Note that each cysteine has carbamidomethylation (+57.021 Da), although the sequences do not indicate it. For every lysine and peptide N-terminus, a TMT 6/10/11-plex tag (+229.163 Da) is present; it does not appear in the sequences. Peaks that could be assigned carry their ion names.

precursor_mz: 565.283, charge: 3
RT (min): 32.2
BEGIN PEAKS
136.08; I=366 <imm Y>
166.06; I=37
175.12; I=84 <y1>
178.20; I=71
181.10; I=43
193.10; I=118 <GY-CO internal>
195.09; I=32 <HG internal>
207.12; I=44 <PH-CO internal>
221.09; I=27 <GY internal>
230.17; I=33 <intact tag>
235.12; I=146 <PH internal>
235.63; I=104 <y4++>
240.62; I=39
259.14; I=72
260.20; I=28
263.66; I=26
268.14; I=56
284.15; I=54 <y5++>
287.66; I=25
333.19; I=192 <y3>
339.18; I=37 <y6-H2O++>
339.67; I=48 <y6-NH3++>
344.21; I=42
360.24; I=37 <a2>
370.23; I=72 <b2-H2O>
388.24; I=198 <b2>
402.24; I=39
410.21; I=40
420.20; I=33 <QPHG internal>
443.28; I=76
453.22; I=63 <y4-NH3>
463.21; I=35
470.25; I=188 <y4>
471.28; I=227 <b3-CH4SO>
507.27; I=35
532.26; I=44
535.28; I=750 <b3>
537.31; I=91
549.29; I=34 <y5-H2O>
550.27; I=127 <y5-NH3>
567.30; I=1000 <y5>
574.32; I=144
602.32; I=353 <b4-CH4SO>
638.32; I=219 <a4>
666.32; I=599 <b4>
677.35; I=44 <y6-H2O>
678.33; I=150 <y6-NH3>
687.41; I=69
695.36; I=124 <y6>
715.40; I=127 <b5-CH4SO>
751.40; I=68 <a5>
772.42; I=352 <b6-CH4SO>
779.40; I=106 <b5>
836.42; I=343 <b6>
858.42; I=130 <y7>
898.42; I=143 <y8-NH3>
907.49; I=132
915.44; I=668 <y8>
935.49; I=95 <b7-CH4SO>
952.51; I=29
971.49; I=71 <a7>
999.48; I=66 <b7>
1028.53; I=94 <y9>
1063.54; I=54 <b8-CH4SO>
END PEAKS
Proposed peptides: {"GTM(+15.99)MIGYQPHGTR": 0.99}
Modified residues: oxidation on M3
Matched intensity: 87%
Bond coverage: 10 of 12
Species: Mus musculus
Observed mass: 1692.827 Da

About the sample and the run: Sample origin: Mus musculus. Experimental condition: run type: fraction series; material: liver; genotype: Hlcs floxed; time: 24 h fasted; tmt mix: eGFP-injected control and iCre-injected Hlcs liver knockout; fraction: 13. The sample was digested using trypsin. Acquisition: HCD on Orbitrap Fusion Lumos.